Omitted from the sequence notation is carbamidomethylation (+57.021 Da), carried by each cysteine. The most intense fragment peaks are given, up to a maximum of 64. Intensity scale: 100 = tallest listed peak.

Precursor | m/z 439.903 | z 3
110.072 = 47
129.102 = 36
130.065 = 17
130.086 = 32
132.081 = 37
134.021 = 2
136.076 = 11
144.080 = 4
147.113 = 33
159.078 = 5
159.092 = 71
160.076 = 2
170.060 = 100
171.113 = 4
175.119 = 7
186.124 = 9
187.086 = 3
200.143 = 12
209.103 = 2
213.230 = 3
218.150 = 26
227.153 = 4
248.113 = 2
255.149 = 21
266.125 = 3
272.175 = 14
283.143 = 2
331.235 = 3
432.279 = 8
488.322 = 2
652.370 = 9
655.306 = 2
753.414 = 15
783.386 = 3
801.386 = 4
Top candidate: WLGAHTGYTLAK
Reliability: secure, 99%
Runners-up: none
Chemical formula: C62H92N16O16 | Monoisotopic mass: 1316.6877 Da | Explained intensity: 58% | Neutral mass: 1316.687 Da | Residues the ladder does not order: W1-H5, G7-Y8
Peak annotations: 147.11 is y1; 218.15 is y2; 331.24 is y3; 432.28 is y4; 652.37 is y6; 753.41 is y7; 283.14 is b5^2; 129.10 is y1-H2O; 130.09 is y1-NH3; 272.18 is a2; 159.08 is internal TG; 171.11 is internal LG; 209.10 is internal AH; 266.13 is internal GAH; 110.07 is imm(H); 136.08 is imm(Y); 159.09 is imm(W)

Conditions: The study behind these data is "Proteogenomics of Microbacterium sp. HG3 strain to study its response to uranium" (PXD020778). Origin (species): Microbacterium sp. Sample details: strain: HG3. Proteins were proteolysed with trypsin. These spectra were measured on Q Exactive HF.